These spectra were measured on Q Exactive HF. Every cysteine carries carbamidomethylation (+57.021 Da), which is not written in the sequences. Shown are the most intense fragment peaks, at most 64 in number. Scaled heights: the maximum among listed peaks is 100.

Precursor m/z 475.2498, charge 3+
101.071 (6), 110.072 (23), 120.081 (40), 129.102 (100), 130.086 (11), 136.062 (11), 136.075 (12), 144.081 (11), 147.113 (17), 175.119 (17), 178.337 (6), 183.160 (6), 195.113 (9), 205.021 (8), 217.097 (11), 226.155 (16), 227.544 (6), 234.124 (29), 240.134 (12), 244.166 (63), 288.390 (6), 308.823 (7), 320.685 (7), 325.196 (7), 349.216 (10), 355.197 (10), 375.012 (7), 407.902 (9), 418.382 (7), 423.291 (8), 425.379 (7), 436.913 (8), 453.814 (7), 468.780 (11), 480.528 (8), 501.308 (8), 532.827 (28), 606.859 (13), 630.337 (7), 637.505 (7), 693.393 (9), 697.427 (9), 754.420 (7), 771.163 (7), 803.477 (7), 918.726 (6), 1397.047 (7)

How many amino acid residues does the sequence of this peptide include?
Peptide length = 12 residues.

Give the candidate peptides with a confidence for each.
#1 NFKGLS[+79.9663]PVKEPK - 99%

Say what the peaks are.
120.081 [Imm-F], 129.102 [y1-H2O], 130.086 [y1-NH3], 147.113 [y1], 226.155 [y2-H2O], 234.124 [a2], 244.166 [y2], 349.216 [y6 2+], 355.197 [y3-H2O], 468.780 [y9-H3PO4 2+], 501.308 [y4], 532.827 [y10-H3PO4 2+], 697.427 [y6]

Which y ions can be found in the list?
y1, y2, y4 and y6.